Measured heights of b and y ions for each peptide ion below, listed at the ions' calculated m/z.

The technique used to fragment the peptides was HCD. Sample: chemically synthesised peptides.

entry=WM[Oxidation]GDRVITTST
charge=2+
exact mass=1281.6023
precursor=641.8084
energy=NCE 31
peak_mz      rel. int.    Annotation
120.066      0.51         y1
207.098      0.74         y2
308.145      0.13         y3
331.639      0.03         b5(2+)
334.122      0.21         b2
381.174      0.09         b6(2+)
409.193      0.06         y4
437.716      0.16         b7(2+)
488.239      0.17         b8(2+)
662.271      0.08         b5
761.340      0.25         b6
777.446      0.09         y7
874.424      0.72         b7
892.473      0.05         y8
949.495      1.00         y9
975.472      0.32         b8
1076.519     0.27         b9
1096.530     0.28         y10
1163.551     0.08         b10

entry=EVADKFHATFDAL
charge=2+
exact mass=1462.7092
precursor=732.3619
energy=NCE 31
peak_mz      rel. int.    Annotation
132.102      0.24         y1
203.139      0.41         y2
229.118      0.57         b2
300.155      0.10         b3
318.166      0.08         y3
414.206      0.07         b7(2+)
415.182      0.06         b4
449.725      0.05         b8(2+)
465.234      0.08         y4
500.248      0.23         b9(2+)
543.277      0.04         b5
566.282      0.06         y5
573.783      0.09         b10(2+)
618.306      0.12         y11(2+)
631.296      1.00         b11(2+)
666.815      0.20         b12(2+)
690.346      0.10         b6
774.378      0.17         y7
827.405      0.18         b7
898.442      0.14         b8
921.446      0.09         y8
999.489      0.13         b9
1049.542     0.09         y9
1146.558     0.11         b10
1164.568     0.10         y10
1235.605     0.36         y11
1261.585     0.08         b11
1332.622     0.07         b12

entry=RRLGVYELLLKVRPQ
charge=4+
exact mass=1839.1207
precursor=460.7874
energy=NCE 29
peak_mz      rel. int.    Annotation
147.076      0.04         y1
244.129      0.06         y2
314.200      0.13         y5(2+)
370.742      0.12         y6(2+)
373.227      0.04         b6(2+)
400.230      0.10         y3
427.285      0.04         y7(2+)
437.748      0.71         b7(2+)
480.973      0.02         b12(3+)
483.827      0.06         y8(2+)
494.290      1.00         b8(2+)
499.299      0.65         y4
533.007      0.06         b13(3+)
548.348      0.02         y9(2+)
550.832      1.00         b9(2+)
565.358      0.04         b14(3+)
607.374      0.37         b10(2+)
627.394      0.50         y5
629.880      0.06         y10(2+)
671.422      0.04         b11(2+)
740.478      0.23         y6
853.562      0.02         y7

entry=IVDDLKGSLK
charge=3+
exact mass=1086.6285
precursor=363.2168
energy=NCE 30
peak_mz      rel. int.    Annotation
147.113      1.00         y1
213.160      0.15         b2
260.197      0.20         y2
266.676      0.06         y5(2+)
323.218      0.44         y6(2+)
347.229      0.15         y3
380.732      0.25         y7(2+)
404.250      0.77         y4
438.245      0.56         y8(2+)
443.214      0.03         b4
487.779      0.42         y9(2+)
532.345      0.53         y5
645.429      0.27         y6
760.456      0.34         y7
828.446      0.04         b8
875.483      0.46         y8

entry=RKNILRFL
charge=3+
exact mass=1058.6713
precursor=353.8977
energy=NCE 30
peak_mz      rel. int.    Annotation
132.102      0.04         y1
143.105      0.03         b2(2+)
200.127      0.05         b3(2+)
256.669      0.05         b4(2+)
279.170      0.07         y2
285.203      0.15         b2
391.261      0.13         b6(2+)
399.246      0.33         b3
435.271      0.60         y3
512.330      0.07         b4
548.355      1.00         y4
625.414      0.02         b5
661.440      0.27         y5
775.482      0.03         y6

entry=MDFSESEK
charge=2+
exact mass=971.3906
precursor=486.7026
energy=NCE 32
peak_mz      rel. int.    Annotation
147.113      0.15         y1
247.075      0.44         b2
276.155      0.10         y2
363.187      0.37         y3
363.669      0.02         y6(2+)
394.143      0.02         b3
492.230      0.15         y4
579.262      0.49         y5
726.330      0.83         y6
841.357      1.00         y7

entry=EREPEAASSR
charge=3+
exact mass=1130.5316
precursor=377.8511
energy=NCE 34
peak_mz      rel. int.    Annotation
175.119      0.59         y1
262.151      0.27         y2
286.151      0.11         b2
349.183      1.00         y3
415.194      0.67         b3
420.220      0.87         y4
491.257      0.75         y5
512.246      0.13         b4
641.289      0.58         b5

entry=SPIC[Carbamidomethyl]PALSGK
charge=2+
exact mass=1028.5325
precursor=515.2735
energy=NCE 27
peak_mz      rel. int.    Annotation
147.113      0.08         y1
185.092      0.35         b2
204.134      0.06         y2
291.166      0.14         y3
298.176      0.23         b3
366.689      0.05         y7(2+)
404.250      0.04         y4
423.231      0.10         y8(2+)
458.207      0.24         b4
471.758      0.88         y9(2+)
475.287      0.03         y5
572.340      1.00         y6
626.297      0.02         b6
732.371      0.92         y7
739.381      0.05         b7
826.413      0.02         b8
845.455      0.52         y8
942.508      0.02         y9